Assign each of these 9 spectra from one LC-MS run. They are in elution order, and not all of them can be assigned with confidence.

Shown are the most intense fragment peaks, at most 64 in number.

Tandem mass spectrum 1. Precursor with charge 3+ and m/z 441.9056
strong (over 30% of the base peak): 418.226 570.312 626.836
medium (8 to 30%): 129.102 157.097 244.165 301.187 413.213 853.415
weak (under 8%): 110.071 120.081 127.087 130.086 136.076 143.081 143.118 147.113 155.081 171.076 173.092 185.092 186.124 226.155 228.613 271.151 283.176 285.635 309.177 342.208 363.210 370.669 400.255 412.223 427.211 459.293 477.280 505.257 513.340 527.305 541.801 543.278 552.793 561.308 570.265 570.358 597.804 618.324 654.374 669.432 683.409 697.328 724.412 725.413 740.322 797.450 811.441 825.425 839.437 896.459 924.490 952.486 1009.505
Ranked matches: no reliable match

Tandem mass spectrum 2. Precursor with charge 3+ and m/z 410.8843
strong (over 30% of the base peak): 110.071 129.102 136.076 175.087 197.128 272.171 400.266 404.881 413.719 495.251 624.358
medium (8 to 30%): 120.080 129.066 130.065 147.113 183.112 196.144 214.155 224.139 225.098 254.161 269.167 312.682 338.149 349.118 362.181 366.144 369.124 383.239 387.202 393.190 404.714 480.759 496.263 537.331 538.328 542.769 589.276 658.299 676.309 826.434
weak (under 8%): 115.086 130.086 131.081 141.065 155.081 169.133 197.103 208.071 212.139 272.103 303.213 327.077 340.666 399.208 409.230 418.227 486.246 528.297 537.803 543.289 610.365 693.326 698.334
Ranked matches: unassigned

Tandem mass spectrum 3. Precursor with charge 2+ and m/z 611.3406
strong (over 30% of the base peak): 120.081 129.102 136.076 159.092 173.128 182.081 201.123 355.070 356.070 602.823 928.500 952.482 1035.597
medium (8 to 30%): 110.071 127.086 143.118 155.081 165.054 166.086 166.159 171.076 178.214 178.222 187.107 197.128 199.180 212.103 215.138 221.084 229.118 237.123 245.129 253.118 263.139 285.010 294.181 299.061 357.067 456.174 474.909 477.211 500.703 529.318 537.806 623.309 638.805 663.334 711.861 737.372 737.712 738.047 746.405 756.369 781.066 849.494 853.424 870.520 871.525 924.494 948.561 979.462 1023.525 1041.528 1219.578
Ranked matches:
- WSVARLSQKF 80%
Peaks accounted for: 120.081: immonium F | 159.092: immonium W | 166.086: y1 | 294.181: y2 | 602.823: precursor-NH3²⁺ | 849.494: y7 | 928.500: b8 | 948.561: y8 | 1035.597: y9

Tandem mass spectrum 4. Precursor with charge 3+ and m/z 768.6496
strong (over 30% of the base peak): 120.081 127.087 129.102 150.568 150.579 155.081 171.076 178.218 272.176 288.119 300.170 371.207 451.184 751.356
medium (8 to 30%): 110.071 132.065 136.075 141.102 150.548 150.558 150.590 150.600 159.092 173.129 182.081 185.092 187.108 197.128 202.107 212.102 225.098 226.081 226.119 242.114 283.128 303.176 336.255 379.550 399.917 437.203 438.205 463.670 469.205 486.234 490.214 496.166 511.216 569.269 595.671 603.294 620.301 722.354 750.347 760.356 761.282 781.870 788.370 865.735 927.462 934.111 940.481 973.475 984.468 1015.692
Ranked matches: no reliable match

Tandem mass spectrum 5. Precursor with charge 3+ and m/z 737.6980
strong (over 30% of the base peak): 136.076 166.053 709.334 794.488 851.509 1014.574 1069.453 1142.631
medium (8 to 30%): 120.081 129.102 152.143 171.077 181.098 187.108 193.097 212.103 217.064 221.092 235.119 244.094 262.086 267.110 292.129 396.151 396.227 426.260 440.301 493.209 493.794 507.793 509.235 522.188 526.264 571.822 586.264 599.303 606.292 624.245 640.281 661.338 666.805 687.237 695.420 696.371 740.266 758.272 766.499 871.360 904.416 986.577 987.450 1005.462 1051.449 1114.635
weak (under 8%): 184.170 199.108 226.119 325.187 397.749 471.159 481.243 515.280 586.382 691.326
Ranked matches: no reliable match

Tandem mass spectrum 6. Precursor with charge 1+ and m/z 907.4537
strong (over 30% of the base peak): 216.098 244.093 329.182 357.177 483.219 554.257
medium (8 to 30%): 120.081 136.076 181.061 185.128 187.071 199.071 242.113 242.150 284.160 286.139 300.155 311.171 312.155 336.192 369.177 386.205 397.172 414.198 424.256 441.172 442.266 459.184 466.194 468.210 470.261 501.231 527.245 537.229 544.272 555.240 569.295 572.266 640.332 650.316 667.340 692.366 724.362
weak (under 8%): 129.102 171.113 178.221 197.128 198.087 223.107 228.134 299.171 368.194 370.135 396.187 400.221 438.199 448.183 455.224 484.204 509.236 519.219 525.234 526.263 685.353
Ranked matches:
- SQIGDALGF 98%
Peaks accounted for: 120.081: immonium F | 171.113: int IG | 185.128: int AL | 187.071: int DA | 216.098: b2 | 223.107: y2 | 242.150: int QI | 244.093: int GDA | 286.139: int IGD | 299.171: int QIG | 300.155: int DAL | 329.182: b3 | 336.192: y3 | 357.177: int IGDA | 368.194: b4-H2O | 369.177: b4-NH3 | 386.205: b4 | 414.198: int QIGD | 483.219: b5-H2O | 484.204: b5-NH3 | 501.231: b5 | 544.272: a6 | 554.257: b6-H2O | 555.240: b6-NH3 | 572.266: b6 | 667.340: b7-H2O | 685.353: b7 | 692.366: y7 | 724.362: b8-H2O

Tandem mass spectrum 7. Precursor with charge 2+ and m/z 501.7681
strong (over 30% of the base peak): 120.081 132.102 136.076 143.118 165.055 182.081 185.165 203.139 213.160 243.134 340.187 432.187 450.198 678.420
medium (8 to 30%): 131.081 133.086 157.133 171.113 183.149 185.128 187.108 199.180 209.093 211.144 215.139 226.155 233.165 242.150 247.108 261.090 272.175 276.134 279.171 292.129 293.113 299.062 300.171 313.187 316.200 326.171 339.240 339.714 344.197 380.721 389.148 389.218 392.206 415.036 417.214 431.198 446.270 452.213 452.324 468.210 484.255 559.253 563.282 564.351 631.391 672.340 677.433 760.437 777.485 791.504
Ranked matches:
- GLMEQIQAL 90%
Peaks accounted for: 132.102: y1 | 143.118: a2 | 171.113: b2 | 185.128: y2-H2O | 203.139: y2 | 313.187: y3-H2O | 431.198: b4 | 559.253: b5 | 672.340: b6

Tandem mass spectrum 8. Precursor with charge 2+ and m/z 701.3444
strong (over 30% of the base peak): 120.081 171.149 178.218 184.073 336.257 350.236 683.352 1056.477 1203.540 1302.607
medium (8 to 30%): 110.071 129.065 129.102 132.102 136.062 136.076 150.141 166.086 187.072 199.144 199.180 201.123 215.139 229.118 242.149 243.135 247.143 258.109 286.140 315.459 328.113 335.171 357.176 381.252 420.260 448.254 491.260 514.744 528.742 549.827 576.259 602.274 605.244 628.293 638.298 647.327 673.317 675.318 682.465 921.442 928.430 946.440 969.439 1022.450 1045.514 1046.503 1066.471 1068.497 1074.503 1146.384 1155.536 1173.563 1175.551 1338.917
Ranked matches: not identified

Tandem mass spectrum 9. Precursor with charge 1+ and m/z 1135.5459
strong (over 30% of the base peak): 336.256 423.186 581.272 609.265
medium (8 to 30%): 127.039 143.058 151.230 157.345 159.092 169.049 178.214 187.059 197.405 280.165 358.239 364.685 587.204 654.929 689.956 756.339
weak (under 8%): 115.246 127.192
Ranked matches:
- [Gln->pyro-Glu]-QPVDWFVVY 70%
Peaks accounted for: 159.092: immonium W | 280.165: a3 | 423.186: b4 | 581.272: a5 | 609.265: b5 | 756.339: b6

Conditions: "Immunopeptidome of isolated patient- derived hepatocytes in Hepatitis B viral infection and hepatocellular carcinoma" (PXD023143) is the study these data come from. Material from Homo sapiens was analysed. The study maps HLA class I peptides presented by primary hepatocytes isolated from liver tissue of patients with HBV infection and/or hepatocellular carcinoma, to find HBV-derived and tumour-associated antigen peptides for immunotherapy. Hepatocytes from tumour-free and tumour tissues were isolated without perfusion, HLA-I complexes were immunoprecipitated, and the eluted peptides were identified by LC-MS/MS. Conditions of this sample: extract: HLA-I bound peptides (immunoprecipitation). The experiment did not involve protease digestion of the sample. Recorded with HCD fragmentation (instrument: Orbitrap Fusion Lumos).